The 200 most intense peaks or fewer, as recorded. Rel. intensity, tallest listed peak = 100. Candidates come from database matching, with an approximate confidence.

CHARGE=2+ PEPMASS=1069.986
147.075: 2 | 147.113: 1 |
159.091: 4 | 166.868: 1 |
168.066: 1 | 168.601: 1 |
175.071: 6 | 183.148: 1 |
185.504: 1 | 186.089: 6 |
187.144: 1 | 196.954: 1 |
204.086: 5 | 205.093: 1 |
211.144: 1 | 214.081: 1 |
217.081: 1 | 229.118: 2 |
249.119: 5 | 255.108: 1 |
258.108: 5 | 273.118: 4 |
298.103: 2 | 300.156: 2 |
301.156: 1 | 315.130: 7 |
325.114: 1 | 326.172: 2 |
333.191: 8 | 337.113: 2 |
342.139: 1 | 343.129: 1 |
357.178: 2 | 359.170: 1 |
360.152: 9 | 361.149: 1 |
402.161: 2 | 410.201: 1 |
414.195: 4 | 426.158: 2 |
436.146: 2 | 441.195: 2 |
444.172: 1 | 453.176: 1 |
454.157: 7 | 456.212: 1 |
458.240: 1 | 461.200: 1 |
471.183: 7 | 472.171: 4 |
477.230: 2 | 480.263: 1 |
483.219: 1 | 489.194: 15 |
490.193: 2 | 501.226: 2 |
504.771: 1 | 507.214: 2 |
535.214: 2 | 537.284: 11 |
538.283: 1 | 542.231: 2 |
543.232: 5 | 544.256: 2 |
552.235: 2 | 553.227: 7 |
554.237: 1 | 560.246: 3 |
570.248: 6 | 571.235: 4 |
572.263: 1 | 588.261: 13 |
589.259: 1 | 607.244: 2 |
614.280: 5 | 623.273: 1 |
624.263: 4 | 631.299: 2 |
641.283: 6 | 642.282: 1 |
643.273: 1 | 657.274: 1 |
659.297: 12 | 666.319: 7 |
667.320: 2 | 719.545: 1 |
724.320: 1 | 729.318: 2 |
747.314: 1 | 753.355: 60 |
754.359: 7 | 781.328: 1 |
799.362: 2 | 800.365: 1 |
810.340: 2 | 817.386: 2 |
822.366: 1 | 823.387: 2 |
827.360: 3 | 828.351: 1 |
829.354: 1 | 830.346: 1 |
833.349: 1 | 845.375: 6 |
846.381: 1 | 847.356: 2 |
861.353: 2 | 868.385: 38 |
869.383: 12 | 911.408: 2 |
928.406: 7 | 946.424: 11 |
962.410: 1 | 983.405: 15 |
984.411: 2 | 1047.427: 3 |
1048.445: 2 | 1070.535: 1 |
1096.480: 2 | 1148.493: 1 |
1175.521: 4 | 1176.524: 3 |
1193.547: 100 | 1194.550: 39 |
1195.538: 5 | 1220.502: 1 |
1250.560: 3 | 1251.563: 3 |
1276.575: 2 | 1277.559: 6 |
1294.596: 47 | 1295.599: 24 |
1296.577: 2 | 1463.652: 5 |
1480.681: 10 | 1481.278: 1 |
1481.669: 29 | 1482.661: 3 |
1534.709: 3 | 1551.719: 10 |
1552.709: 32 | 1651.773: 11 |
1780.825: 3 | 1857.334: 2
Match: SSGQEVAWTPIDN[+0.9840]SEGFWK (confidence 99%)
PTMs: deamidation on N13 | Formula: C96H135N23O33 | Calculated monoisotopic mass: 2137.9593 Da | Matched intensity: 74% | Backbone bonds with an ion: 16 of 18 | Residues whose order the peaks leave open: G3-Q4
What each peak is: 147.075 (a2+), 147.113 (y1+), 159.091 (Imm-W), 175.071 (b2+), 183.148 (int. PI-CO), 186.089 (int. GQ), 211.144 (int. PI), 214.081 (b3-H2O+), 217.081 (int. SE), 229.118 (int. EV), 255.108 (int. SGQ-H2O), 258.108 (int. QE), 273.118 (int. SGQ), 300.156 (int. EVA), 301.156 (int. EVA 13C), 315.130 (int. GQE), 326.172 (int. PID), 333.191 (y2+), 342.139 (b4-H2O+), 343.129 (b4-NH3+), 357.178 (int. QEV), 359.170 (int. AWT), 360.152 (b4+), 402.161 (int. SGQE), 414.195 (int. GQEV), 441.195 (int. PIDN[+0.9840]), 458.240 (int. VAWT), 461.200 (a5+), 471.183 (b5-H2O+), 472.171 (b5-NH3+), 480.263 (y3+), 489.194 (b5+), 490.193 (b5+ 13C), 537.284 (y4+), 538.283 (y4+ 13C), 570.248 (b6-H2O+), 571.235 (b6-NH3+), 588.261 (b6+), 589.259 (b6+ 13C), 631.299 (a7+), 641.283 (b7-H2O+), 642.282 (b7-H2O+ 13C), 657.274 (int. PIDN[+0.9840]SE), 659.297 (b7+), 666.319 (y5+), 667.320 (y5+ 13C), 753.355 (y6+), 754.359 (y6+ 13C), 817.386 (y14-NH3++), 827.360 (b8-H2O+), 828.351 (b8-NH3+), 829.354 (b8-NH3+ 13C), 845.375 (b8+), 846.381 (b8+ 13C), 868.385 (y7+), 869.383 (y7+ 13C), 928.406 (b9-H2O+), 946.424 (b9+), 983.405 (y8+), 984.411 (y8+ 13C), 1096.480 (y9+), 1175.521 (y10-H2O+), 1176.524 (y10-H2O+ 13C), 1193.547 (y10+), 1194.550 (y10+ 13C), 1276.575 (y11-H2O+), 1277.559 (y11-NH3+), 1294.596 (y11+), 1295.599 (y11+ 13C), 1463.652 (y12-NH3+), 1480.681 (y12+), 1551.719 (y13+)

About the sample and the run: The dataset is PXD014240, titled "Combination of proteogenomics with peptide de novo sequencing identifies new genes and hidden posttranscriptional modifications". The sample derives from Sordaria macrospora. The sample: strain: R19027 (wild type); genotype: wild type; genome: PRJNA391581; material: mycelium; time: 7 days; medium: BMM liquid medium; method: trypsin digestion, pH 8. Proteolysis was carried out with trypsin.